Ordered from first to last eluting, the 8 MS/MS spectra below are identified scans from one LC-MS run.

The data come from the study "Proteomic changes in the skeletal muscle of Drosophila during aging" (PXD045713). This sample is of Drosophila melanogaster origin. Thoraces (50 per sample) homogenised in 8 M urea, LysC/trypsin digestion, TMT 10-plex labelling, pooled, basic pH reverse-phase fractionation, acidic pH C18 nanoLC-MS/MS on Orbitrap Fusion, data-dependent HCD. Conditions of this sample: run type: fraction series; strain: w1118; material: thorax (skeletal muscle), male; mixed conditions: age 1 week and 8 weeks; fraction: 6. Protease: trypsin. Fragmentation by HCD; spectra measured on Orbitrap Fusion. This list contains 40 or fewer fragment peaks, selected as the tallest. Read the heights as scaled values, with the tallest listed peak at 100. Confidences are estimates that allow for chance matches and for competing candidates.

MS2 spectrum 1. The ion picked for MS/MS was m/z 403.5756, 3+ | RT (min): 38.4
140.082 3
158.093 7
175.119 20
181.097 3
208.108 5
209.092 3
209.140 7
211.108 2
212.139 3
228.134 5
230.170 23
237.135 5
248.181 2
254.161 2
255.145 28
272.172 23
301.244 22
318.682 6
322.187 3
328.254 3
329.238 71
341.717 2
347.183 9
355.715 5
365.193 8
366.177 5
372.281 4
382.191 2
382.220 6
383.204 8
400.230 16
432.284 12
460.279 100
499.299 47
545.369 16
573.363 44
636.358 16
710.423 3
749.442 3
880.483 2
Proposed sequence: [+229.1629]-VMIHVQPR (near certain)
PTMs: a TMT 6/10/11-plex tag on the N-terminus | Molecular formula: C51[13C]4H94N15[15N]O12S | Precursor neutral mass: 1207.705 Da
Fragment ions: 158.093 (y1-NH3); 175.119 (y1); 209.140 (internal HV-CO); 228.134 (internal VQ); 230.170 (intact tag); 237.135 (internal HV); 254.161 (y2-H2O); 255.145 (y2-NH3); 272.172 (y2); 301.244 (a1); 318.682 (y5++); 329.238 (b1); 355.715 (b4++); 365.193 (internal HVQ); 382.191 (internal MIH); 382.220 (y3-H2O); 383.204 (y3-NH3); 400.230 (y3); 432.284 (a2); 460.279 (b2); 499.299 (y4); 545.369 (a3); 573.363 (b3); 636.358 (y5); 710.423 (b4); 749.442 (y6); 880.483 (y7)

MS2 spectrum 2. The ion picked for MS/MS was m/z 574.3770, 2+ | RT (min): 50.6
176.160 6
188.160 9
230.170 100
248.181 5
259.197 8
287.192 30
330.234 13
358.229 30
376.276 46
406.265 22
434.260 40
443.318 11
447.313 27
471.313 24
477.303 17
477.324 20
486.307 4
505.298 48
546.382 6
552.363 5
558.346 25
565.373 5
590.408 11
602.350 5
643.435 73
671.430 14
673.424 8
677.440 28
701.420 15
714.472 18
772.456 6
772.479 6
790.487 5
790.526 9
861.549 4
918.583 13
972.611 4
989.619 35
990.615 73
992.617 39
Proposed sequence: [+229.1629]-GAISLTK[+229.1629] (near certain)
PTMs: a TMT 6/10/11-plex tag on the N-terminus and a TMT 6/10/11-plex tag on K7 | Molecular formula: C46[13C]8H96N10[15N]2O14 | Organism: Drosophila melanogaster | Precursor neutral mass: 1146.739 Da
Fragment ions: 230.170 (intact tag); 259.197 (a1); 287.192 (b1); 330.234 (a2); 358.229 (b2); 376.276 (y1); 443.318 (a3); 471.313 (b3); 477.324 (y2); 558.346 (b4); 565.373 (precursor-H2O++); 590.408 (y3); 671.430 (b5); 677.440 (y4); 772.479 (b6); 790.526 (y5)
Likely also present: [+229.1629]-GFAPVAK[+229.1629], charge 2, m/z 574.36; its peaks: 434.260 (b2); 447.313 (y2); 505.298 (b3); 546.382 (y3); 602.350 (b4); 643.435 (y4); 701.420 (b5); 714.472 (y5); 772.456 (b6)

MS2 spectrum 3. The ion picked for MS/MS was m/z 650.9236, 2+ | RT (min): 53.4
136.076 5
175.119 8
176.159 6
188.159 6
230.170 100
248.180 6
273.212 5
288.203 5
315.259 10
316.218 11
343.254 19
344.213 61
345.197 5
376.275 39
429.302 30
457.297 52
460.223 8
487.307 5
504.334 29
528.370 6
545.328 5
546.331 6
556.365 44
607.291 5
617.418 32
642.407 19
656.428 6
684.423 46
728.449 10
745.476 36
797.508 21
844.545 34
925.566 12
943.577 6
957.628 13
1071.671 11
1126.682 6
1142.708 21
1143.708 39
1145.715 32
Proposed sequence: [+229.1629]-NIVQLQK[+229.1629] (near certain)
PTMs: a TMT 6/10/11-plex tag on the N-terminus and a TMT 6/10/11-plex tag on K7 | Molecular formula: C53[13C]8H107N13[15N]2O15 | Precursor neutral mass: 1299.833 Da
Fragment ions: 230.170 (intact tag); 316.218 (a1); 344.213 (b1); 376.275 (y1); 429.302 (a2); 457.297 (b2); 487.307 (y2-NH3); 504.334 (y2); 528.370 (a3); 556.365 (b3); 617.418 (y3); 642.407 (precursor-NH3++); 656.428 (a4); 684.423 (b4); 728.449 (y4-NH3); 745.476 (y4); 797.508 (b5); 844.545 (y5); 925.566 (b6); 957.628 (y6)

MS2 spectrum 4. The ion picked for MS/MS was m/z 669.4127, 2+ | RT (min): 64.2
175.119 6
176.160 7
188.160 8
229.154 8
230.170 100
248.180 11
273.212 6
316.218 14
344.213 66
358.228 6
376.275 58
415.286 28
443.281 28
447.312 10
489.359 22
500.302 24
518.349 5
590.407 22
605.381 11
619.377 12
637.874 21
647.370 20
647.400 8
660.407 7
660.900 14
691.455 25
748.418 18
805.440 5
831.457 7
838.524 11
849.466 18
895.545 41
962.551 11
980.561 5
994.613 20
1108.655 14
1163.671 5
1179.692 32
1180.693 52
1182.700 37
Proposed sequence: [+229.1629]-NVGFTTLK[+229.1629] (near certain)
PTMs: a TMT 6/10/11-plex tag on the N-terminus and a TMT 6/10/11-plex tag on K8 | Molecular formula: C56[13C]8H106N12[15N]2O16 | Precursor neutral mass: 1336.811 Da
Fragment ions: 230.170 (intact tag); 316.218 (a1); 344.213 (b1); 376.275 (y1); 415.286 (a2); 443.281 (b2); 489.359 (y2); 500.302 (b3); 590.407 (y3); 619.377 (a4); 647.370 (b4); 660.407 (precursor-H2O++); 660.900 (precursor-NH3++); 691.455 (y4); 748.418 (b5); 831.457 (b6-H2O); 838.524 (y5); 849.466 (b6); 895.545 (y6); 962.551 (b7); 994.613 (y7)

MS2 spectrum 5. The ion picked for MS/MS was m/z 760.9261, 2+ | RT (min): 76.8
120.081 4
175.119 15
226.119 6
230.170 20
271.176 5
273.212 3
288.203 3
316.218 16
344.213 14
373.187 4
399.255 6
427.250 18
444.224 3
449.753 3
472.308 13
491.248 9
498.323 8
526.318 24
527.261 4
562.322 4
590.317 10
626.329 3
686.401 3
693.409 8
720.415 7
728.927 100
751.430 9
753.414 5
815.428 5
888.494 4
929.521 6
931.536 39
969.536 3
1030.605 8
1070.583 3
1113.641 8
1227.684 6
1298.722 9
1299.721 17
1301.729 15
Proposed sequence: [+229.1629]-NM[+15.9949]VPQFATVIR (near certain)
PTMs: a TMT 6/10/11-plex tag on the N-terminus and oxidation on M2 | Molecular formula: C65[13C]4H114N17[15N]O18S | Precursor neutral mass: 1519.838 Da
Fragment ions: 120.081 (imm F); 175.119 (y1); 230.170 (intact tag); 271.176 (y2-NH3); 288.203 (y2); 316.218 (a1); 344.213 (b1); 373.187 (internal PQF); 427.250 (b2-CH4SO); 444.224 (internal PQFA); 491.248 (b2); 526.318 (b3-CH4SO); 562.322 (a3); 590.317 (b3); 728.927 (precursor-CH4SO++); 751.430 (b5-CH4SO); 815.428 (b5); 931.536 (y8); 969.536 (b7-CH4SO); 1030.605 (y9); 1070.583 (b8-CH4SO); 1113.641 (y10-CH4SO)

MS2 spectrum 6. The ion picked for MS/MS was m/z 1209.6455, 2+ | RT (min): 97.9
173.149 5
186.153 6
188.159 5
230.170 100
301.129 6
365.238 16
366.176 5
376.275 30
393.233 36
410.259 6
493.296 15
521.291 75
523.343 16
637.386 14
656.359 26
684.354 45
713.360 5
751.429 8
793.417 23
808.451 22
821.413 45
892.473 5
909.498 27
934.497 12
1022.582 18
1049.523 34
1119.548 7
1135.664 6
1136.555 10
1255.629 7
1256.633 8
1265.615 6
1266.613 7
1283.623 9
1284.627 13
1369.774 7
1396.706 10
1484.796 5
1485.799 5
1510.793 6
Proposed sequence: [+229.1629]-YQYHLDSFIITGNNFK[+229.1629] (near certain)
PTMs: a TMT 6/10/11-plex tag on the N-terminus and a TMT 6/10/11-plex tag on K16 | Molecular formula: C108[13C]8H170N24[15N]2O30 | Organism: Drosophila melanogaster | Precursor neutral mass: 2417.276 Da
Fragment ions: 230.170 (intact tag); 301.129 (internal YH); 365.238 (a1); 366.176 (internal HLD); 376.275 (y1); 393.233 (b1); 493.296 (a2); 521.291 (b2); 523.343 (y2); 637.386 (y3); 656.359 (a3); 684.354 (b3); 751.429 (y4); 793.417 (a4); 808.451 (y5); 821.413 (b4); 892.473 (y6-NH3); 909.498 (y6); 934.497 (b5); 1022.582 (y7); 1049.523 (b6); 1135.664 (y8); 1136.555 (b7); 1255.629 (a8); 1256.633 (a8 iso1); 1265.615 (b8-H2O); 1266.613 (b8-H2O iso1); 1283.623 (b8); 1284.627 (b8 iso1); 1369.774 (y10); 1396.706 (b9); 1484.796 (y11); 1485.799 (y11 iso1)

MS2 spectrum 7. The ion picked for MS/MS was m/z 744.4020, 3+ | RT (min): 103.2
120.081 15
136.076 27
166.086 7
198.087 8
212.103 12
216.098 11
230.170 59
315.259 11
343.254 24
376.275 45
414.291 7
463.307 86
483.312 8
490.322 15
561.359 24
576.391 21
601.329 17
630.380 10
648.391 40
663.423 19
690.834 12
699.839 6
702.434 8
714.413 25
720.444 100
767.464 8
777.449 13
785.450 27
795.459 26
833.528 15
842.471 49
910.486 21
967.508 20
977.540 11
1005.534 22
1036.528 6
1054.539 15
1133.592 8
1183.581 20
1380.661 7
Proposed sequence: [+229.1629]-IFASFDGSENTIGSISK[+229.1629] (near certain)
PTMs: a TMT 6/10/11-plex tag on the N-terminus and a TMT 6/10/11-plex tag on K17 | Molecular formula: C94[13C]8H161N21[15N]2O32 | Precursor neutral mass: 2230.184 Da
Fragment ions: 120.081 (imm F); 198.087 (internal NT-H2O); 216.098 (internal NT); 230.170 (intact tag); 315.259 (a1); 343.254 (b1); 376.275 (y1); 463.307 (y2); 490.322 (b2); 561.359 (b3); 576.391 (y3); 630.380 (b4-H2O); 648.391 (b4); 663.423 (y4); 702.434 (y5-H2O); 720.444 (y5); 767.464 (a5); 777.449 (b5-H2O); 795.459 (b5); 833.528 (y6); 910.486 (b6); 967.508 (b7); 1036.528 (b8-H2O); 1054.539 (b8); 1183.581 (b9); 1380.661 (b11-H2O)

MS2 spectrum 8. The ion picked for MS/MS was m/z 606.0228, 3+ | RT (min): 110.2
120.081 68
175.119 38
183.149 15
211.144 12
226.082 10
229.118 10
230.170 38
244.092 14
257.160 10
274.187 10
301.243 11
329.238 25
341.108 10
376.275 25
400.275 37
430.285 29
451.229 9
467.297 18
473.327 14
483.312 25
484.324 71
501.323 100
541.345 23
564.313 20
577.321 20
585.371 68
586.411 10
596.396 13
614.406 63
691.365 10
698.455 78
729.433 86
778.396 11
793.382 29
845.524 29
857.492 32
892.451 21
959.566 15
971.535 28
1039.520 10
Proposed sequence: [+229.1629]-VATLDQNFLTPIVR (near certain)
PTMs: a TMT 6/10/11-plex tag on the N-terminus | Molecular formula: C80[13C]4H139N20[15N]O23 | Organism: Drosophila melanogaster | Precursor neutral mass: 1815.047 Da
Fragment ions: 120.081 (imm F); 175.119 (y1); 183.149 (internal PI-CO); 211.144 (internal PI); 229.118 (internal LD); 230.170 (intact tag); 244.092 (internal DQ); 257.160 (y2-NH3); 274.187 (y2); 301.243 (a1); 329.238 (b1); 400.275 (b2); 467.297 (y4-NH3); 473.327 (a3); 483.312 (b3-H2O); 484.324 (y4); 501.323 (b3); 585.371 (y5); 586.411 (a4); 596.396 (b4-H2O); 614.406 (b4); 698.455 (y6); 729.433 (b5); 845.524 (y7); 857.492 (b6); 959.566 (y8); 971.535 (b7)